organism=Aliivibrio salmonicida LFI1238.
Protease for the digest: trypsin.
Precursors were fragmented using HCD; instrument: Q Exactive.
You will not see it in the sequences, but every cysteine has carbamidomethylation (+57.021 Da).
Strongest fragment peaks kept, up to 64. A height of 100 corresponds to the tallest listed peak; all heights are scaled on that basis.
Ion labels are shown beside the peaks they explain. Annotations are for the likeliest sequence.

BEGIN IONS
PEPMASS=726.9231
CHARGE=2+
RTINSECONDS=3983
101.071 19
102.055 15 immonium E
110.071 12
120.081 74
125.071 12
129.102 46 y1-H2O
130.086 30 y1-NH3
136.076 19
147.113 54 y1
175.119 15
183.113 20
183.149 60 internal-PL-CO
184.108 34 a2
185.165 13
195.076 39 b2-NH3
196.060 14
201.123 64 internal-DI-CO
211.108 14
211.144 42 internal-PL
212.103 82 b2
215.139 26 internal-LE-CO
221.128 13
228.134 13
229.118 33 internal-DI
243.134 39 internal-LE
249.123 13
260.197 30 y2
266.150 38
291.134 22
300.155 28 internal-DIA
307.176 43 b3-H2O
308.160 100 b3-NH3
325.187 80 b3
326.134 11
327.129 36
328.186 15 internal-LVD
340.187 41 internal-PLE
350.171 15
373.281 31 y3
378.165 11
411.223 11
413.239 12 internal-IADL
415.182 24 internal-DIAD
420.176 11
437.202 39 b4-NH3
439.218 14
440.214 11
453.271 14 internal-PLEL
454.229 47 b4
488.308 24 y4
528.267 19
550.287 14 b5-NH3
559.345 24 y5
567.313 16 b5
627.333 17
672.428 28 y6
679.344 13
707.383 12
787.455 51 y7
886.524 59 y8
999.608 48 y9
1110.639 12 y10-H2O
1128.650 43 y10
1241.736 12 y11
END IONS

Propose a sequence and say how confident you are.
1. NPLELVDIADLLK 0.99

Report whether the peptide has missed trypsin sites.
None present.

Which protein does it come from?
Aspartate--tRNA ligase (aspS, B6EGJ1), residues 288 to 300.

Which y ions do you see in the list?
y1, y2, y3, y4, y5, y6, y7, y8, y9, y10 and y11.